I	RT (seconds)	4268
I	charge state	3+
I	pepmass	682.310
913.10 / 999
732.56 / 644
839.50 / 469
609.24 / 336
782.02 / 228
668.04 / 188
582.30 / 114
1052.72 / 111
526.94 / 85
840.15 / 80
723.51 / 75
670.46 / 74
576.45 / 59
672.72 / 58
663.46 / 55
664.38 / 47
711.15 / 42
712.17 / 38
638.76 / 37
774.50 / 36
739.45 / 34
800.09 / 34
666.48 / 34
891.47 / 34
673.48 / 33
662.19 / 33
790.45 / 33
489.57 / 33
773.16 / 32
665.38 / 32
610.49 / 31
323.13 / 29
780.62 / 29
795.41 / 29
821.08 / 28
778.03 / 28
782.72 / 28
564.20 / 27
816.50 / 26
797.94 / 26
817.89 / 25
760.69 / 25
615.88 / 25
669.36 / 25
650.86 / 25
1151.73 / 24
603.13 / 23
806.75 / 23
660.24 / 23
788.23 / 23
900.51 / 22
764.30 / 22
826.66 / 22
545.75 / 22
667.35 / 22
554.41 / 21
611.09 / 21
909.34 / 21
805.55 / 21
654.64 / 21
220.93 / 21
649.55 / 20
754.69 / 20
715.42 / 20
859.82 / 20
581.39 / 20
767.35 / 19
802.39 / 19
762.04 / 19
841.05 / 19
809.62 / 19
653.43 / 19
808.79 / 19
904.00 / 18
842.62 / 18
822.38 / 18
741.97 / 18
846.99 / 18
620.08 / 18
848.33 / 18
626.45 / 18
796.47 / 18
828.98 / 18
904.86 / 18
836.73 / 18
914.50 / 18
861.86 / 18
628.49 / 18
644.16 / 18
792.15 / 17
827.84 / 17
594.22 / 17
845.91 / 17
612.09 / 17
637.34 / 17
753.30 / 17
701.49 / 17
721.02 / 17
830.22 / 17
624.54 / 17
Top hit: GYFDVEDEIDEMKVEAR
Chance of being right: 99%
Mods: none; Molecular formula: C88H133N21O33S; Monoisotopic mass: 2043.9095 Da; Matched intensity: 56%; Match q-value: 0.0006; Observed mass: 2043.908 Da; Residues whose order the peaks leave open: G1-Y2, I9-E15, A16-R17
Identified fragments:
mz,ion
545.75,y9²⁺
564.20,b5-H2O
582.30,b5
609.24,y15³⁺
610.49,y10²⁺
668.04,y11²⁺
711.15,b6
732.56,y12²⁺
782.02,y13²⁺
839.50,y14²⁺
900.51,b15²⁺
913.10,y15²⁺

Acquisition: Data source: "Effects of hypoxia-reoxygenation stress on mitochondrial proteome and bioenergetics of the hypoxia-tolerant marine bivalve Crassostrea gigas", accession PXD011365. Species: Magallana gigas. The sample: material: gill mitochondria. Protease for the digest: trypsin. The data were collected using CID fragmentation. Fragments were measured at unit resolution, so match them within 0.5 m/z.